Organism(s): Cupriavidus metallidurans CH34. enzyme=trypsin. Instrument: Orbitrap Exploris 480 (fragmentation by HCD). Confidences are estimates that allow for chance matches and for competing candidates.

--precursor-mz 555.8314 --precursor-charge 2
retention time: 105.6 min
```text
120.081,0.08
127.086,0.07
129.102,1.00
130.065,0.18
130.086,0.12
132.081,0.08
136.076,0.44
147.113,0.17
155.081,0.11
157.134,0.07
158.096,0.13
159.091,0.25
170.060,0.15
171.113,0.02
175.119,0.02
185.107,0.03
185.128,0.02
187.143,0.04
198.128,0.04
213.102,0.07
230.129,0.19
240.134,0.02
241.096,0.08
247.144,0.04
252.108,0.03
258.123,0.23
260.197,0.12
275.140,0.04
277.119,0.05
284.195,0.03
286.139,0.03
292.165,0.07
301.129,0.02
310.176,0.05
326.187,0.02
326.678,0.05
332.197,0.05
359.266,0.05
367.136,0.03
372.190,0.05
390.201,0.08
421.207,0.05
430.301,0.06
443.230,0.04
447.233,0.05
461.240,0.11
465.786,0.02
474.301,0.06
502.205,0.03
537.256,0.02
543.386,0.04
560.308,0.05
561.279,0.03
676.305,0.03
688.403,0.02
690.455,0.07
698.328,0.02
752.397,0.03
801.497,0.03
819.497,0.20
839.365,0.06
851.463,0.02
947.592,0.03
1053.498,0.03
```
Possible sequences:
#1 YKEFLAVLK | 99%
Mods: none | Chemical formula: C55H87N11O13 | Precursor mass error: -0.2 ppm | Source protein: Extra-cytoplasmic Solute Receptor protein (bug, Q1LR19) | Position in protein: 141-149 | Protein's organism: Cupriavidus metallidurans | Termini: one end was not made by the enzyme | Residues whose order the peaks leave open: none
Explained peaks: 120.081: imm. F, 129.102: y1-18, 130.086: y1-17, 136.076: imm. Y, 147.113: y1, 260.197: y2, 275.140: b2-17, 284.195: int(LAV), 292.165: b2, 332.197: int(FLA), 359.266: y3, 372.190: int(EFL-18), 390.201: int(EFL), 421.207: b3, 430.301: y4, 461.240: int(EFLA), 465.786: y8-17^2, 474.301: y8^2, 543.386: y5, 690.455: y6, 752.397: b6, 819.497: y7, 851.463: b7, 947.592: y8